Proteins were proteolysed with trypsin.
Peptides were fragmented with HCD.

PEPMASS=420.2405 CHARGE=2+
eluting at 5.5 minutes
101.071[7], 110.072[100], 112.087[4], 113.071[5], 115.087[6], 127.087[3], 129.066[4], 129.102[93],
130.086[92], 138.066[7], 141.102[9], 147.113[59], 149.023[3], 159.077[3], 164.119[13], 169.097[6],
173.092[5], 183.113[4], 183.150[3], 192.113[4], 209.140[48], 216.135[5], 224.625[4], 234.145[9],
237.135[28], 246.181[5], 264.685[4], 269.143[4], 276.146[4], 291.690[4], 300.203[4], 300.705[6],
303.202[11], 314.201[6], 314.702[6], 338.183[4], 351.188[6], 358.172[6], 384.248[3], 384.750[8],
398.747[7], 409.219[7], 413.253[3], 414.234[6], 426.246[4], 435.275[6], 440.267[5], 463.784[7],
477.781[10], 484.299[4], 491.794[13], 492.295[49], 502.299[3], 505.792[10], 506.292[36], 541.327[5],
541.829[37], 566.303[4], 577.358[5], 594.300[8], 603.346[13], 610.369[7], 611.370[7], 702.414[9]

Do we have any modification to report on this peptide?
No modification to report.

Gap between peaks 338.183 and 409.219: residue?
Here the gap is 71.036, a match for alanine (A) with its residue mass of 71.037.

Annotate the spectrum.
110.07 immonium H, 129.10 y1-H2O, 130.09 y1-NH3, 147.11 y1, 209.14 a2, 237.14 b2, 603.35 y6, 303.20 y3, 702.41 y7, 594.30 b6, 409.22 b4, 101.07 immonium Q, 414.23 y4-NH3, 358.17 internal-TAQG, 246.18 y2, 173.09 internal-TA, 216.14 y4(2+), 338.18 b3, 566.30 a6, 269.14 b5(2+), 413.25 y4-H2O, 502.30 y5

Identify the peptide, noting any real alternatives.
1. HVTAQGVK	99%

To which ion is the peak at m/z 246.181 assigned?
The annotation at m/z 246.181 is y2, which stands for the last 2 residues (VK), charge 1+.

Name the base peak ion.
You are looking at immonium H at m/z 110.072, which corresponds to the immonium ion of histidine.